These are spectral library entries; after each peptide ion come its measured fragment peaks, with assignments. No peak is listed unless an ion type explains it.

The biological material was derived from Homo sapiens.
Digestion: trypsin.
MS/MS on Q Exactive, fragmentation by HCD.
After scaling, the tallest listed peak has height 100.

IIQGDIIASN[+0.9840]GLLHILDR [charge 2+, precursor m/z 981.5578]
101.0712 30 imm. Q
175.1189 31 y1
186.0872 10 internal QG
199.1804 50 a2
227.1752 28 b2
242.1497 13 internal IQ
286.1393 14 internal GDI
290.1457 9 y2
301.1140 58 internal QGD
355.2338 22 b3
386.2031 13 y3-NH3
399.2234 18 internal GDII
403.2297 25 y3
414.1980 38 internal IQGD
499.2875 12 y4-NH3
509.2723 11 b5-H2O
510.2568 21 b5-NH3
516.3141 18 y4
527.2825 59 b5
612.3707 13 a6
623.3409 7 b6-NH3
640.3665 27 b6
653.3727 27 y5
766.4569 13 y6
859.9617 9 y16-NH3++
936.5625 73 y8
1051.5894 37 y9
1138.6217 62 y10
1209.6586 100 y11
1322.7440 67 y12
1435.8278 15 y13
1607.8761 22 y15
Estimated probability: 99%